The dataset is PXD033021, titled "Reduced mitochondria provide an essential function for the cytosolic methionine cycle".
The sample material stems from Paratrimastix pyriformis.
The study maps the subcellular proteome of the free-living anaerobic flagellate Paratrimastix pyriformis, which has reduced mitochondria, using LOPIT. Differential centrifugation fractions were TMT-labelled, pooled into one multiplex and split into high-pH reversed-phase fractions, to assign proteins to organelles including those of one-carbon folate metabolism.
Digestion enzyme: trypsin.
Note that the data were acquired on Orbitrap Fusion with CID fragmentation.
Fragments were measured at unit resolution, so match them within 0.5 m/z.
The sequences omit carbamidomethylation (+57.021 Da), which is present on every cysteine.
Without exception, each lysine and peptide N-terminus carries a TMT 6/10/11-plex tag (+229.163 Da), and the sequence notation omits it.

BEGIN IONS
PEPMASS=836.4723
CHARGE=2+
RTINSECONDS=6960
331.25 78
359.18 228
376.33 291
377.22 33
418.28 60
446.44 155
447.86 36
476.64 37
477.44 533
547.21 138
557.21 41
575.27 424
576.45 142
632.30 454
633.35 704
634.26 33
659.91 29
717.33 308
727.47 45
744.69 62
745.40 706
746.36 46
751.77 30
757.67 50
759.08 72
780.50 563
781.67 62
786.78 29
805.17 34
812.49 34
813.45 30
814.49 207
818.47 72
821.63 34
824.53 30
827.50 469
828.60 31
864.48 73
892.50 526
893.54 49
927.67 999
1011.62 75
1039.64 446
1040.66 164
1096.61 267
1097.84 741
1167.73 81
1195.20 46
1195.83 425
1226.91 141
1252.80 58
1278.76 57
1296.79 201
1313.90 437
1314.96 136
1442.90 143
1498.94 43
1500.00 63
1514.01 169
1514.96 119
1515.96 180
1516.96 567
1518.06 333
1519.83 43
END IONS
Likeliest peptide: ESEGIFFGVTK
Chance of being right: 0.99
Alternatives: none found
Modifications: only the fixed ones | Chemical formula: C72[13C]8H124N14[15N]2O22 | Calculated monoisotopic mass: 1670.9285 Da | Error: +0.9 ppm | Matched intensity: 75% | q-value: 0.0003 | Source protein: Coatomer subunit gamma (PAPYR_2264, A0ABQ8UPY7) | Residues the ladder does not order: none
Peak assignments: 331.25: a1+; 359.18: b1+; 376.33: y1+; 377.22: y1+ isotope; 418.28: a2+; 446.44: b2+; 477.44: y2+; 547.21: a3+; 557.21: b3-H2O+; 575.27: b3+; 632.30: b4+; 633.35: y4+; 634.26: y4+ isotope; 727.47: b5-H2O+; 745.40: b5+; 746.36: b5+ isotope; 780.50: y5+; 781.67: y5+ isotope; 827.50: p-H2O++; 864.48: a6+; 892.50: b6+; 893.54: b6+ isotope; 927.67: y6+; 1011.62: a7+; 1039.64: b7+; 1096.61: b8+; 1097.84: y8+; 1167.73: a9+; 1195.83: b9+; 1226.91: y9+; 1278.76: b10-H2O+; 1296.79: b10+; 1313.90: y10+; 1314.96: y10+ isotope